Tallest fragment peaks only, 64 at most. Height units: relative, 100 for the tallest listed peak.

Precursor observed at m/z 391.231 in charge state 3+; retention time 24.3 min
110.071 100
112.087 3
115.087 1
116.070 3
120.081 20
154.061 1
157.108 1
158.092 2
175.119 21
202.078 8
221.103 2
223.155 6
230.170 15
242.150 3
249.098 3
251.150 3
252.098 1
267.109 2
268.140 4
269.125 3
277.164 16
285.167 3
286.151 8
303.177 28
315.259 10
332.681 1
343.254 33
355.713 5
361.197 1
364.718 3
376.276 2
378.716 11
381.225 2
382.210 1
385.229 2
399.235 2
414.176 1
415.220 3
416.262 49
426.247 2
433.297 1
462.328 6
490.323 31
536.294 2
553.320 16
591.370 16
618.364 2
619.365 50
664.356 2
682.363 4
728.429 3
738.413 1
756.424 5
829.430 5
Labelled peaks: 110.071 (imm. H), 112.087 (imm. R-NH3), 120.081 (imm. F), 157.108 (y1-H2O), 158.092 (y1-NH3), 175.119 (y1), 223.155 (internal HI-CO), 230.170 (whole tag), 242.150 (internal IQ), 249.098 (internal EH-H2O), 251.150 (internal HI), 267.109 (internal EH), 277.164 (y4++), 285.167 (y2-H2O), 286.151 (y2-NH3), 303.177 (y2), 315.259 (a1), 332.681 (y5-H2O++), 343.254 (b1), 378.716 (b4++), 385.229 (p-H2O+++), 399.235 (y3-NH3), 414.176 (internal FEH), 415.220 (y6++), 416.262 (y3), 462.328 (a2), 490.323 (b2), 536.294 (y4-NH3), 553.320 (y4), 591.370 (a3), 619.365 (b3), 664.356 (y5-H2O), 682.363 (y5), 728.429 (a4), 738.413 (b4-H2O), 756.424 (b4), 829.430 (y6)
Peptide candidates:
* [+229.1629]-LFEHIQR (very high)
Modified residues: a TMT 6/10/11-plex tag on the N-terminus; Elemental formula: C51[13C]4H87N14[15N]O13; Calculated mass: 1170.6712 Da; Share of listed intensity explained: 92%; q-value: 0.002; Order not shown by the fragments: none

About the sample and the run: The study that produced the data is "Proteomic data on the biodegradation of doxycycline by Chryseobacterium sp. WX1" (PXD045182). Source organism: Chryseobacterium sp. P567. Recorded for this sample: strain: WX1; material: cells; time: 24 h; medium: doxycycline degradation medium. Digestion enzyme: trypsin. Data were collected with HCD fragmentation on Orbitrap Exploris 480.